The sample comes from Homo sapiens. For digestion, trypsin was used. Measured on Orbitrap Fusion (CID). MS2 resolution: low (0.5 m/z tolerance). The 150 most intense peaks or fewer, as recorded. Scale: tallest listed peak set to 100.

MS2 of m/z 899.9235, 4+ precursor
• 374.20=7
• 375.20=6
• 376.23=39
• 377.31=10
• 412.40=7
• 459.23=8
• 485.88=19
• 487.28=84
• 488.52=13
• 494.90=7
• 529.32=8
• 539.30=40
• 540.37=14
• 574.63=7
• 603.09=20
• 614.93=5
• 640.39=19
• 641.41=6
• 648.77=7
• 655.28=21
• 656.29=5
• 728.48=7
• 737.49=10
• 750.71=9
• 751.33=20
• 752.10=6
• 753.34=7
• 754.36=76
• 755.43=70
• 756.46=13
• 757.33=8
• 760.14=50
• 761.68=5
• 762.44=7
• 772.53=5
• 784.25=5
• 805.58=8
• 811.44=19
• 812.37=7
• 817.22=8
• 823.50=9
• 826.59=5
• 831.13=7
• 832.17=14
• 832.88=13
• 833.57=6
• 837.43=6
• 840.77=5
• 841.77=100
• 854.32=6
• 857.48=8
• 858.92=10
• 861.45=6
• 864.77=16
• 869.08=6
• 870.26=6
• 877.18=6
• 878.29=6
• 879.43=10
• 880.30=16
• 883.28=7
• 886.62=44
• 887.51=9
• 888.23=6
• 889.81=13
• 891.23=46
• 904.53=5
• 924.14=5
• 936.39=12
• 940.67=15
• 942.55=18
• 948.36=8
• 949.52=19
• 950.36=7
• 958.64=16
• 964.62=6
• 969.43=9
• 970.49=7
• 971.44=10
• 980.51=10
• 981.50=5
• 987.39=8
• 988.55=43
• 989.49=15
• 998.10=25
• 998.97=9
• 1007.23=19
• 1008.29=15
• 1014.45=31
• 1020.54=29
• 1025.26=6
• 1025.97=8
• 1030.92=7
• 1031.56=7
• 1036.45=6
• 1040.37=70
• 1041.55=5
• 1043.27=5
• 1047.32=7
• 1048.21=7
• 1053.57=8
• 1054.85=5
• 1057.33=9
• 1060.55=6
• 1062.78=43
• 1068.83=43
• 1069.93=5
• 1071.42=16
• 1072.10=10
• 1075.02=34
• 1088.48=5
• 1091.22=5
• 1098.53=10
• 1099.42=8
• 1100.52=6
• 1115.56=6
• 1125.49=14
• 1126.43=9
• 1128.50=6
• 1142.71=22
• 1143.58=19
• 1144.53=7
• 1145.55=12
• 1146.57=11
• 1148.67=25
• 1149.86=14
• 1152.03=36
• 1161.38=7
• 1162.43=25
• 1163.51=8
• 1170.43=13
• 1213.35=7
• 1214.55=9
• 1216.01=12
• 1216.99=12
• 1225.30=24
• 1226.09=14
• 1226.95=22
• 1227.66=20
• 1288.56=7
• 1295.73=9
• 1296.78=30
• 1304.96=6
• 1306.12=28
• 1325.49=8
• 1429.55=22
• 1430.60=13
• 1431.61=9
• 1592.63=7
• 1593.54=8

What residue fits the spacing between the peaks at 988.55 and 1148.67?
The distance between the peaks is 160.12, which fits the residue mass of cysteine (C) with carbamidomethylation, 160.03.

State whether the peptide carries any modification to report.
Yes, it has a TMT 6/10/11-plex tag on the N-terminus, carbamidomethylation on C9, carbamidomethylation on C11 and a TMT 6/10/11-plex tag on K27.

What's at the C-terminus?
Lysine, i.e. K.

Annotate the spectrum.
374.20 -> b2; 376.23 -> y1; 377.31 -> y1 isotope; 459.23 -> a3; 487.28 -> b3; 539.30 -> y2; 540.37 -> y2 isotope; 640.39 -> y3; 641.41 -> y3 isotope; 754.36 -> b6; 755.43 -> y4; 756.46 -> y4 isotope; 760.14 -> y11^2; 823.50 -> b7-18; 886.62 -> y5; 887.51 -> y5 isotope; 949.52 -> y14^2 or b15-18^2; 958.64 -> b15^2; 969.43 -> y6-18; 987.39 -> y6; 988.55 -> b8; 989.49 -> b8 isotope; 1007.23 -> y15^2; 1040.37 -> b16^2; 1071.42 -> y16^2 or y7-17; 1128.50 -> y8-17; 1145.55 -> y8; 1146.57 -> y8 isotope; 1148.67 -> b9; 1149.86 -> b9 isotope; 1225.30 -> y18^2; 1295.73 -> b10; 1296.78 -> b21-18^2

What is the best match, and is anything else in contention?
(+229.16)-SGIPAVSFC(+57.02)FC(+57.02)EDTDYPYLGTTMDTYK(+229.16), high, 99%

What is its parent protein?
Transferrin receptor protein 1 (TFRC, P02786), residues 548 to 574.

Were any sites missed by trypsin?
Missed cleavages: none.